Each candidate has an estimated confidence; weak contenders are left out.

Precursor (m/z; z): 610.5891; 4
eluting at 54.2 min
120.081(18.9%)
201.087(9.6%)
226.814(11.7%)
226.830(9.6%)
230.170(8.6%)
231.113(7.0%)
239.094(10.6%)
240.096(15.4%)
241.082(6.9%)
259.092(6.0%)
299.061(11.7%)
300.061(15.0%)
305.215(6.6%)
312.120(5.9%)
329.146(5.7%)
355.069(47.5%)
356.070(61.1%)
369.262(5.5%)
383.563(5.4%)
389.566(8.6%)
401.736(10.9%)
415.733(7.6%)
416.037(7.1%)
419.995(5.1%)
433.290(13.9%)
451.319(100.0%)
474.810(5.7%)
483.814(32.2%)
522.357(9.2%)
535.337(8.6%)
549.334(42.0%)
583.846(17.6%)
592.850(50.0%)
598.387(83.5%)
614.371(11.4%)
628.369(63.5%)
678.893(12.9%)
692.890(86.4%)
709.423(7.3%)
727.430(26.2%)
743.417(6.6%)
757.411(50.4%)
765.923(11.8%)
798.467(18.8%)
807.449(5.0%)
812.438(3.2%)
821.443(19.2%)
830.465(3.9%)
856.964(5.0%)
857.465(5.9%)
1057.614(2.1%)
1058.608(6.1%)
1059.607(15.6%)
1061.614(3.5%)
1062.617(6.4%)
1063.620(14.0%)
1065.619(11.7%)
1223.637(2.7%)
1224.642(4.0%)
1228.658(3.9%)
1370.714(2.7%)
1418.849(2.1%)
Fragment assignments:
451.319	y1
598.387	y2
727.430	y3
798.467	y4
369.262	b1++
433.290	b2++
483.814	b3++
549.334	b4++
592.850	b5++
628.369	b6++
692.890	b7++
757.411	b8++
821.443	b9++
856.964	b10++
709.423	y3-H2O
474.810	b3-H2O++
583.846	b5-H2O++
812.438	b9-H2O++
201.087	int AE
241.082	int EE-H2O
259.092	int EE
329.146	int EQA
120.081	immonium F
305.215	intact tag
857.465	b10++ isotope
Match: (tmtpro)-K(tmtpro)QTMSAEEQAEFK(tmtpro) [almost certain, 99%]
Modified residues: a TMTpro tag on the N-terminus, a TMTpro tag on K1 and a TMTpro tag on K13
Formula: C88[13C]21H178N20[15N]6O33S
Theoretical neutral mass: 2438.3297 Da
Explained intensity: 64%
Cleavages seen: 12 of 12
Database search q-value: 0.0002
Species: Bdellovibrio bacteriovorus
Precursor neutral mass: 2438.327 Da
Residues whose order the peaks leave open: none

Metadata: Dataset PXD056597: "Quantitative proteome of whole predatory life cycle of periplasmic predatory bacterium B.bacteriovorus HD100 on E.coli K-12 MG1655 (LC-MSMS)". The biological material was derived from Bdellovibrio bacteriovorus HD100. The sample: strain: HD100 and K-12 MG1655; material: cell pellet; genotype: wild type; medium: Ca/HEPES buffer. The protease here was trypsin. The experiment used Orbitrap Fusion Lumos as its mass spectrometer.